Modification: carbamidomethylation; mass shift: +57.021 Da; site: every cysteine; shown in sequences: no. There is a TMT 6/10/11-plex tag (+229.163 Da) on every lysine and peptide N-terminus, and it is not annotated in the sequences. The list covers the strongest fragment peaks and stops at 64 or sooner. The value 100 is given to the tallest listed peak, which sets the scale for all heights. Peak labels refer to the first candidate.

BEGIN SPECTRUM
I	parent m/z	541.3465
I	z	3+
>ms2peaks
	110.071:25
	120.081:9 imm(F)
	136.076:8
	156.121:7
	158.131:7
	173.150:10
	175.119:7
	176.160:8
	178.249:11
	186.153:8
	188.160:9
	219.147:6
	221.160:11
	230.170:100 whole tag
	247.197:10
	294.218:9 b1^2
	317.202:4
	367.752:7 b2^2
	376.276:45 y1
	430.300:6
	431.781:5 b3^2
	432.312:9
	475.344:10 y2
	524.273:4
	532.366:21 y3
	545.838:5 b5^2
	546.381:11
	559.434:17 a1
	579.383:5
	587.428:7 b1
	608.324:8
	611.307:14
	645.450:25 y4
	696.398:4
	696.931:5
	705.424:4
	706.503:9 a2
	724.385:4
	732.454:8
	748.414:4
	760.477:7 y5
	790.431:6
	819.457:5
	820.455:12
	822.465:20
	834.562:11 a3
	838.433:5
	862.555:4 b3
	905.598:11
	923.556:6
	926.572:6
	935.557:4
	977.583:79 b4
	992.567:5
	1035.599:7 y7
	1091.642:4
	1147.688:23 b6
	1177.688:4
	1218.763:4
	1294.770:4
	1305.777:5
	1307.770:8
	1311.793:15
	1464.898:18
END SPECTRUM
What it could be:
  KFQDLGVK (confidence 99%)
Mods: only the fixed ones
Formula: C67[13C]12H131N14[15N]3O18
Calculated monoisotopic mass: 1621.0172 Da
Mass error: +0.3 ppm
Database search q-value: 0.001
Organism: Homo sapiens
Order not fixed by the main ion series: none

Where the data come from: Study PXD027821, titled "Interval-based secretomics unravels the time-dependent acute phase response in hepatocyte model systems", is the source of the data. The biological source of the sample is Homo sapiens. The study measures time-resolved protein secretion of the hepatocyte cell lines HepG2 and HepaRG after acute-phase stimulation with IL1b or IL6, using short serum-free collection windows over several days. It also tests ADAM and matrix metalloprotease inhibitors, such as TAPI-0, for their effect on cell surface shedding. Samples were multiplexed with TMT labels. The sample: material: secretome (cell culture supernatant). enzyme=trypsin. MS used: Q Exactive.